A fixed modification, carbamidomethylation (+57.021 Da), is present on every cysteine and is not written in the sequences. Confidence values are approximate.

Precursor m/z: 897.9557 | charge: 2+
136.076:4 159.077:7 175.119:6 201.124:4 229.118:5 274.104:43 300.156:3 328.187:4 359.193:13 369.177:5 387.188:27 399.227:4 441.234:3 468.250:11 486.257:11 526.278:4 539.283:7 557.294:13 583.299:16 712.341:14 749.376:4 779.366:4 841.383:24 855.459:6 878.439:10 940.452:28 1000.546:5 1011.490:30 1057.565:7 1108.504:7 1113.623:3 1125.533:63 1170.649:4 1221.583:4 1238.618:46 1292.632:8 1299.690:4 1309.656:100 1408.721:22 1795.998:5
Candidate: SADLVALNAVEEGGFFR
Estimated probability: 99%
Mods: none
Calculated monoisotopic mass: 1793.8948 Da
Mass error: +1.1 ppm
Explained intensity: 91%
Cleavages seen: 13 of 16
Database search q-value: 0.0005
Observed mass: 1793.897 Da
Order not shown by the fragments: S1-A2, G14-F16
Peak identities: 159.077 is b2; 175.119 is y1; 201.124 is int(DL-28); 229.118 is int(DL); 274.104 is b3; 300.156 is int(ADL); 328.187 is int(DLV); 359.193 is a4; 369.177 is b4-18; 387.188 is b4; 399.227 is int(ADLV); 468.250 is b5-18; 486.257 is b5; 526.278 is y4; 539.283 is b6-18; 557.294 is b6; 583.299 is y5; 712.341 is y6; 841.383 is y7; 855.459 is b9; 940.452 is y8; 1011.490 is y9; 1108.504 is y10-17; 1125.533 is y10; 1221.583 is y11-17; 1238.618 is y11; 1292.632 is y12-17; 1309.656 is y12; 1408.721 is y13

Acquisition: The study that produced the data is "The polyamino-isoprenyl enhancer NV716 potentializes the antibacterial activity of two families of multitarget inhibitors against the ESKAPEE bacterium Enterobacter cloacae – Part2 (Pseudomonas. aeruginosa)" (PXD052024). The specimen is from Pseudomonas aeruginosa BWHPSA046. Sample details: strain: PAO1; material: total cell lysate; extract: streptavidin enrichment of desthiobiotin-clicked proteins. Digestion of the proteins employed trypsin. For these measurements the instrument was Q Exactive Plus. Where isotope peaks gave a fragment's charge, it was converted to its singly charged m/z.